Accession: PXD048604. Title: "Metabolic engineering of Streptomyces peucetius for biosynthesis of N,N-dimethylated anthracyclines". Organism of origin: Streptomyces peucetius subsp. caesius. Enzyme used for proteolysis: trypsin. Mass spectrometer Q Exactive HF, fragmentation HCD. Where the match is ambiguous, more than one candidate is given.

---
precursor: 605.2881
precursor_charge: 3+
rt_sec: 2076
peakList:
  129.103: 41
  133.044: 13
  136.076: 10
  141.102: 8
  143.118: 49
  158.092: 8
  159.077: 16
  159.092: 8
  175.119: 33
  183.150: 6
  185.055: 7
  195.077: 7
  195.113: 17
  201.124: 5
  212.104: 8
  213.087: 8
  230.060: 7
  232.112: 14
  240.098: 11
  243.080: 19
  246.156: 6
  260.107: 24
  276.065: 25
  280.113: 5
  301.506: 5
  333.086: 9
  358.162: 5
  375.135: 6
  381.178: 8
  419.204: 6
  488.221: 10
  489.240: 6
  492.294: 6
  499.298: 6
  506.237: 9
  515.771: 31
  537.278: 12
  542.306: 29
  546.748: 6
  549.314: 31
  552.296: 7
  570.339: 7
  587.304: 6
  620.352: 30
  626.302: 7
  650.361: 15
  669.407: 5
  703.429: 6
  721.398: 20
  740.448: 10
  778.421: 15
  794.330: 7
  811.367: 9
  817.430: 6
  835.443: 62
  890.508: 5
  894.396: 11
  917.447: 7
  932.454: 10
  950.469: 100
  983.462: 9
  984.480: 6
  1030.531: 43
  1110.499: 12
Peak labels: 158.092: y1-NH3; 159.077: b2; 175.119: y1; 212.104: b3-H2O; 246.156: y2; 489.240: y5; 626.302: y6; 811.367: y8; 932.454: b9; 983.462: y10
Candidate: TGADELMITANAHGGEAR
Probability: 0.90
Other contenders: none in contention
Precursor mass error: +0.0 ppm